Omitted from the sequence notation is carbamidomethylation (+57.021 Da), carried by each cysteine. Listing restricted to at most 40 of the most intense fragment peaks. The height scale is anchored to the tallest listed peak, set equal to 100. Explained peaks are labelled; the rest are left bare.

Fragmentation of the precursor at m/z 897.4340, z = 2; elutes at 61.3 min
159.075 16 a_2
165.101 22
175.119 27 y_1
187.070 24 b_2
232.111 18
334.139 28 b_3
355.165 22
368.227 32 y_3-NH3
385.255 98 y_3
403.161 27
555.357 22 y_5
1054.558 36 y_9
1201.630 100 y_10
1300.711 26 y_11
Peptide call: DAFCVFEQNQGLPLR [0.99]
Modifications: only the fixed ones; Elemental formula: C79H120N22O24S; Calculated mass: 1792.8567 Da; Explained intensity: 82%; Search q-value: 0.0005; Source protein: Amine oxidase [copper-containing] 3 (AOC3, Q16853); Position in protein: 427-441; Protein's organism: Homo sapiens; Neutral mass: 1792.853 Da; Order not shown by the fragments: D1-A2, E7-Q10, G11-L12, P13-L14

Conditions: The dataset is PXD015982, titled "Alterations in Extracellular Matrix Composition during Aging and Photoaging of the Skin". The origin of the sample is Homo sapiens. Cryo-milled skin was extracted step-wise into a cellular fraction (NaCl/CHAPS), a soluble ECM fraction (chaotrope) and an insoluble ECM fraction (CNBr digest). Each fraction was digested by FASP with trypsin and analysed by nanoLC C18 120-min gradient on an LTQ Orbitrap Velos with top-20 CID. The sample: material: skin, hip. Enzymatic digestion was performed using trypsin. Run on LTQ Orbitrap Velos.